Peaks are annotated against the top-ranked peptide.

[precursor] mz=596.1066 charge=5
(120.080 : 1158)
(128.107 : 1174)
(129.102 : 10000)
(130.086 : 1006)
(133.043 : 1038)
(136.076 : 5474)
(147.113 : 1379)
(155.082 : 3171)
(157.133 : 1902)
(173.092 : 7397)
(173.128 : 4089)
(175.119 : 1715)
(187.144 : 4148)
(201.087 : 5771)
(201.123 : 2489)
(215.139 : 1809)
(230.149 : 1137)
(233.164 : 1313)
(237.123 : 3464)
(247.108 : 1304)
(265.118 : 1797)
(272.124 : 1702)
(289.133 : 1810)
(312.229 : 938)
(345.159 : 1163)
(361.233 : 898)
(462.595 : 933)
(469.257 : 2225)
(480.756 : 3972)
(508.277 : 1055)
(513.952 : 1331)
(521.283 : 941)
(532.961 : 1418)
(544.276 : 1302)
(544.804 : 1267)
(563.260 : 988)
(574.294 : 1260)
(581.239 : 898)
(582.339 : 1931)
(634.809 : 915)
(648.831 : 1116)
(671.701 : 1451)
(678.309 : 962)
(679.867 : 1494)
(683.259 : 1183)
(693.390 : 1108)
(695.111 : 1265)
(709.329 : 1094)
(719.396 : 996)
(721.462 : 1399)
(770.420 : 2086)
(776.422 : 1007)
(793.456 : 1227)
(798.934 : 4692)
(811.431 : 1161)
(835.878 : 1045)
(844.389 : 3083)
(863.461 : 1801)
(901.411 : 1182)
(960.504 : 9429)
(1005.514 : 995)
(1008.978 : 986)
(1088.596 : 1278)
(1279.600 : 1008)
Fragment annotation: {"120.080": "imm F", "133.043": "imm C(cam)", "136.076": "imm Y", "155.082": "int(GP)", "173.092": "a2+", "173.128": "int(TV-CO)", "175.119": "y1+", "201.087": "b2+", "201.123": "int(TV)", "230.149": "int(TK)", "272.124": "b3+", "289.133": "int(C(+57.02)K)", "345.159": "int(ALC(+57.02))", "462.595": "y12+++", "469.257": "y3+", "480.756": "y8++", "513.952": "y14+++", "532.961": "y15+++", "544.804": "y9++", "581.239": "int(C(+57.02)KEY)", "582.339": "y4+", "693.390": "y12++", "719.396": "y5+", "770.420": "y14++", "776.422": "y6+", "798.934": "y15++", "811.431": "y22+++", "863.461": "y7+", "960.504": "y8+", "1088.596": "y9+"}
Best candidate: AEALC(+57.02)KEYGETKGPGPTVKPSGHLFFR (confident)
Mods: carbamidomethylation on C5 | Molecular formula: C134H206N36O39S | Explained intensity: 57% | Protein match: BRO1 domain-containing protein BROX (BROX, Q5VW32) | Order not shown by the fragments: A1-E2, L4-C5, K6-K12, P14-G15, P16-V18

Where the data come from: Species of origin: Homo sapiens. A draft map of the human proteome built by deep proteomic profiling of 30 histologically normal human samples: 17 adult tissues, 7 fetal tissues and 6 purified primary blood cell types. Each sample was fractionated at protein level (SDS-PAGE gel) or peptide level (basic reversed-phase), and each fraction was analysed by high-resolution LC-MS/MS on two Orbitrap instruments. The sample: clinical group: histologically normal; time: fetal; material: ovary; extract: basic reversed-phase peptide fractionation; method: basic reversed-phase fractionation, LTQ Orbitrap Elite; fraction: 18. Digested with trypsin. Fragmentation type: HCD.